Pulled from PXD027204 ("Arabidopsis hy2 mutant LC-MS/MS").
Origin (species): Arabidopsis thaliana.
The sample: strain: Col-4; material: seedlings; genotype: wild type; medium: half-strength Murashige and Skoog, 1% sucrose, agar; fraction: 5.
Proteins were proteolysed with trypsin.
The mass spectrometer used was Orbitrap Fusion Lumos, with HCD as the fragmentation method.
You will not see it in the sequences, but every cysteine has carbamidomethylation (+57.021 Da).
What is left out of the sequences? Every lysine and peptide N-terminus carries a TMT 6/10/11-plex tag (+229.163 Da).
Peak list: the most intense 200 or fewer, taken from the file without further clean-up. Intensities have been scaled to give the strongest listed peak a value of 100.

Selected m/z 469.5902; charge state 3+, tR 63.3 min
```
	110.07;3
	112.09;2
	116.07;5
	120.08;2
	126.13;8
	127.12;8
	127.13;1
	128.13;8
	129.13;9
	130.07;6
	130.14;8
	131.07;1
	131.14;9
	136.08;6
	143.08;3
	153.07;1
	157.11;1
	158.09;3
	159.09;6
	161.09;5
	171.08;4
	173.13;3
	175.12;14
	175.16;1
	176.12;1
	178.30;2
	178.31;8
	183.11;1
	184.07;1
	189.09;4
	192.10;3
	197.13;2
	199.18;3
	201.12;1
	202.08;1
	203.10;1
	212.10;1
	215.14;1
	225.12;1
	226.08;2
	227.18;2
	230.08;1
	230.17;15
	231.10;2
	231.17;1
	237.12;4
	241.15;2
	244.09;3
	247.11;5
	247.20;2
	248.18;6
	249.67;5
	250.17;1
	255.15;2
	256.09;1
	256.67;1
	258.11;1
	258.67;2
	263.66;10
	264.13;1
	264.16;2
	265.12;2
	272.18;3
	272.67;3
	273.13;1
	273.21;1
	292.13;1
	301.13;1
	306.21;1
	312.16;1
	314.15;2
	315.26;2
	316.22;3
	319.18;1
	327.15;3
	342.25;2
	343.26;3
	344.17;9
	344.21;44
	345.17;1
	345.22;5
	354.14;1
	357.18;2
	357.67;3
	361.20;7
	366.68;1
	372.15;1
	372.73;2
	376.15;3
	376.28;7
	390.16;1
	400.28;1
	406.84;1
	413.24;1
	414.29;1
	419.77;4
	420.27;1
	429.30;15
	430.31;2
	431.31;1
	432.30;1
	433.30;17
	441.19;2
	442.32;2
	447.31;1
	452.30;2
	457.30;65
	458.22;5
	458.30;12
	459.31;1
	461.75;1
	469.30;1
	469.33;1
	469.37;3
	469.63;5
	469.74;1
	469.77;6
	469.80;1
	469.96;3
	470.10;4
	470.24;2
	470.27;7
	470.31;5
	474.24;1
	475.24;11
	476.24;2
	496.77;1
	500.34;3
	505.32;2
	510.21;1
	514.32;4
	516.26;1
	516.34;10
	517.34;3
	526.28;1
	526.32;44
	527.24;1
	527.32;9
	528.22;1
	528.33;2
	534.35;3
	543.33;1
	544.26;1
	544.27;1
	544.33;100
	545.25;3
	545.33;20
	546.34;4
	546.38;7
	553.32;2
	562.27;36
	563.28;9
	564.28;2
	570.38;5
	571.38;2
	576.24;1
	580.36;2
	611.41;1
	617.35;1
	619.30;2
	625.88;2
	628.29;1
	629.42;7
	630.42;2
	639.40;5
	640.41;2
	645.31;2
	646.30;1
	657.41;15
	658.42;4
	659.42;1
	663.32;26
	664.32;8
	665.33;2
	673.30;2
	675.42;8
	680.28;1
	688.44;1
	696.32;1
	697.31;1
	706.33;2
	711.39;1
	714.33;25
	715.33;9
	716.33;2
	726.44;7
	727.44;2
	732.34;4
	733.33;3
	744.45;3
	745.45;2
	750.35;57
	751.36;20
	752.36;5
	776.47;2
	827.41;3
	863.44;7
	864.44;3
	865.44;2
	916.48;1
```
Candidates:
1) NLSISTSNWR (confidence 0.99)
PTMs: only the fixed ones
Formula: C58[13C]4H100N17[15N]O19
Theoretical neutral mass: 1405.7517 Da
Precursor mass error: -2.1 ppm
Explained intensity: 69%
Cleavages seen: 9 of 9
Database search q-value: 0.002
Residues the ladder does not order: none
Peak annotations: 175.12 = y(1) | 361.20 = y(2) | 475.24 = y(3) | 562.27 = y(4) | 663.32 = y(5) | 750.35 = y(6) | 863.44 = y(7) | 344.21 = b(1) | 457.30 = b(2) | 544.33 = b(3) | 657.41 = b(4) | 744.45 = b(5) | 157.11 = y(1)-H2O | 158.09 = y(1)-NH3 | 344.17 = y(2)-NH3 | 458.22 = y(3)-NH3 | 544.27 = y(4)-H2O | 545.25 = y(4)-NH3 | 645.31 = y(5)-H2O | 646.30 = y(5)-NH3 | 732.34 = y(6)-H2O | 733.33 = y(6)-NH3 | 366.68 = y(6)-H2O²⁺ | 526.32 = b(3)-H2O | 639.40 = b(4)-H2O | 726.44 = b(5)-H2O | 316.22 = a(1) | 429.30 = a(2) | 516.34 = a(3) | 629.42 = a(4) | 161.09 = internal ST-CO | 171.08 = internal ST-H2O | 173.13 = internal LS-CO | 183.11 = internal LS-H2O | 184.07 = internal SN-H2O | 189.09 = internal ST | 201.12 = internal LS | 202.08 = internal SN | 273.13 = internal NW-CO | 301.13 = internal NW | 390.16 = internal STSN | 112.09 = imm. R-NH3 | 159.09 = imm. W | 230.17 = cleaved tag | 126.13 = reporter ion | 127.12 = reporter ion | 127.13 = reporter ion | 128.13 = reporter ion | 129.13 = reporter ion | 130.14 = reporter ion | 131.14 = reporter ion | 176.12 = y(1) isotope | 231.17 = cleaved tag isotope | 345.17 = y(2)-NH3 isotope | 345.22 = b(1) isotope | 430.31 = a(2) isotope | 431.31 = a(2) 2nd isotope | 458.30 = b(2) isotope | 459.31 = b(2) 2nd isotope | 476.24 = y(3) isotope | 517.34 = a(3) isotope | 527.32 = b(3)-H2O isotope | 528.33 = b(3)-H2O 2nd isotope | 545.33 = b(3) isotope | 546.34 = b(3) 2nd isotope | 563.28 = y(4) isotope | 564.28 = y(4) 2nd isotope | 630.42 = a(4) isotope | 640.41 = b(4)-H2O isotope | 658.42 = b(4) isotope | 659.42 = b(4) 2nd isotope | 664.32 = y(5) isotope | 665.33 = y(5) 2nd isotope | 727.44 = b(5)-H2O isotope | 745.45 = b(5) isotope | 751.36 = y(6) isotope | 752.36 = y(6) 2nd isotope | 864.44 = y(7) isotope | 865.44 = y(7) 2nd isotope